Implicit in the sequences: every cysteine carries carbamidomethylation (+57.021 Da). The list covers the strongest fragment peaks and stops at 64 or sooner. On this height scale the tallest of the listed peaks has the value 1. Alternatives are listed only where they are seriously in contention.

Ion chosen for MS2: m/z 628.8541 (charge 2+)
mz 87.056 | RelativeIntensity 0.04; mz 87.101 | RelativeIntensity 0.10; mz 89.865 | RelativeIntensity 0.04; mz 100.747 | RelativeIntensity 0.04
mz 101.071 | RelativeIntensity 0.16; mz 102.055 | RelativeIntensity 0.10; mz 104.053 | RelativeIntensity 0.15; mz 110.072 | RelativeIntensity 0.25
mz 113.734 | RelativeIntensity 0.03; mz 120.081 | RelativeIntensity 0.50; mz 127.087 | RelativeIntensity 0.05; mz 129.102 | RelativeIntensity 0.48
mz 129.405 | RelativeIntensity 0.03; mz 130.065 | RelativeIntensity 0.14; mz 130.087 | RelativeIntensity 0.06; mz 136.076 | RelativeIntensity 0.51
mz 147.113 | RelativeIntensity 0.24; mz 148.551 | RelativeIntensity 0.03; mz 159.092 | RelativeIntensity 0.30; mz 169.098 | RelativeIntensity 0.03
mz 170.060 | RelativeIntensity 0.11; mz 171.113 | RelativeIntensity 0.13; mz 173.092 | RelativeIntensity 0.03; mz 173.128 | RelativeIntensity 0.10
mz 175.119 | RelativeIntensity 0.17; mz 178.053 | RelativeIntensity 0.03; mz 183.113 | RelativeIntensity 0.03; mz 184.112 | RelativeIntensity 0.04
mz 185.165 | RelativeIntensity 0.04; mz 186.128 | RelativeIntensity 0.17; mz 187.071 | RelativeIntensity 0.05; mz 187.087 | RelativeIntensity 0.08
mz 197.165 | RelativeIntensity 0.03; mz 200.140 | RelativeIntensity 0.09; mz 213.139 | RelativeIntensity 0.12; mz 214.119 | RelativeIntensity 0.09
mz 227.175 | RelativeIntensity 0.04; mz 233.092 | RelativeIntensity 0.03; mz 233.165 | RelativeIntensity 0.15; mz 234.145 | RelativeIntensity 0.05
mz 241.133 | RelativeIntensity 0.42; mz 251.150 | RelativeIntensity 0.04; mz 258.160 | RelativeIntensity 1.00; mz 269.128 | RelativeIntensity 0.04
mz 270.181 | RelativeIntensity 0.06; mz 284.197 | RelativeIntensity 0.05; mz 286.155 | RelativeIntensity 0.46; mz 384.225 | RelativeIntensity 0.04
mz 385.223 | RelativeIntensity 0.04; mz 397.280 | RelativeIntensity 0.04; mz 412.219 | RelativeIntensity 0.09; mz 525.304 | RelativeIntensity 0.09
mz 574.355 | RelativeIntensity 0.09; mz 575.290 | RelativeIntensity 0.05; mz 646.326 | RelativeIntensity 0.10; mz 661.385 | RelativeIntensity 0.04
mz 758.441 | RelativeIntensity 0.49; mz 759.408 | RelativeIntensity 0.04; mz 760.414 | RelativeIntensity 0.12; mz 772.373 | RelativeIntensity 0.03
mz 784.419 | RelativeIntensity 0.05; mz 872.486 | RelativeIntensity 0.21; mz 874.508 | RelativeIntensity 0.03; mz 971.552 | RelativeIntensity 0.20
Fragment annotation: imm N at 87.056 | y1-H2O at 129.102 | y1-NH3 at 130.087 | y1 at 147.113 | imm W at 159.092 | y2 at 234.145 | a2 at 258.160 | int GLI at 284.197 | b2 at 286.155 | b3 at 385.223 | int PSGGL at 412.219 | int PSGGLI at 525.304 | y6 at 574.355 | y7 at 661.385 | y8 at 758.441 | y9 at 872.486 | y10 at 971.552
Best hit: WVVNPSGGLISK
Posterior probability: 99%
PTMs: none; Molecular formula: C58H93N15O16; Error: +0.9 ppm; Share of listed intensity explained: 45%; Backbone bonds with an ion: 7 of 11; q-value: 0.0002; Observed mass: 1255.694 Da

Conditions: The digesting enzyme was trypsin. Data were collected on Q Exactive.